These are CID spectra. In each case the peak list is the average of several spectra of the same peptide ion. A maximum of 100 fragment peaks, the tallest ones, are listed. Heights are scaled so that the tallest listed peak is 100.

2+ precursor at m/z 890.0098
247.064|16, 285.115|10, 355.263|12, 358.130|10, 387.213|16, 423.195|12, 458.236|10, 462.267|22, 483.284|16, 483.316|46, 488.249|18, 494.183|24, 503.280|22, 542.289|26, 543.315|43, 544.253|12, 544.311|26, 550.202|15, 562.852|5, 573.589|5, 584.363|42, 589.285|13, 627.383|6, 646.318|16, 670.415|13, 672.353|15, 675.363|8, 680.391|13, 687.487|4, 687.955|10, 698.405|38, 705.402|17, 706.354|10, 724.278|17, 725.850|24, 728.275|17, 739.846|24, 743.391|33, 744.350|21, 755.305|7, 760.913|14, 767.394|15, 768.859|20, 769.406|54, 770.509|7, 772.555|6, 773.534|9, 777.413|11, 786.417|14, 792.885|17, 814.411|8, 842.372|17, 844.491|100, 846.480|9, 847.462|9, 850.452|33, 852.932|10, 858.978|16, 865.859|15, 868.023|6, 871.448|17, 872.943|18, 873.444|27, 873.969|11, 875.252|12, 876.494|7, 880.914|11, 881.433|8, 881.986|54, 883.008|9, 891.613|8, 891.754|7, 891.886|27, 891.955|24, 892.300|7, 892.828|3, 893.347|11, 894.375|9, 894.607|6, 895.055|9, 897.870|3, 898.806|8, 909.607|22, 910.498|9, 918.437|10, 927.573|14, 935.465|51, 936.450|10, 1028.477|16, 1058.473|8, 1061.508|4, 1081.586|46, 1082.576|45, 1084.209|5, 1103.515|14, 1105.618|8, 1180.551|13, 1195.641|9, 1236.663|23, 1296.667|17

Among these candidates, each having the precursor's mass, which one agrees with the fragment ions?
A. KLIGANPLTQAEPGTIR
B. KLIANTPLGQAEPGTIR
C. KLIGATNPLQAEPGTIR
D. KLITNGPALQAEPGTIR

Candidate C.

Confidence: 0.99
Fragment ions:
b3 355.26
b5 483.32
y5 543.32
y5 M+1 544.31
b6 584.36
a7 670.42
y6 672.35
b7-H2O 680.39
b7 698.41
y7 743.39
y15++ 769.41
y8 871.45
y10 1081.59
y10 M+1 1082.58
b12 1236.66
y12 1296.67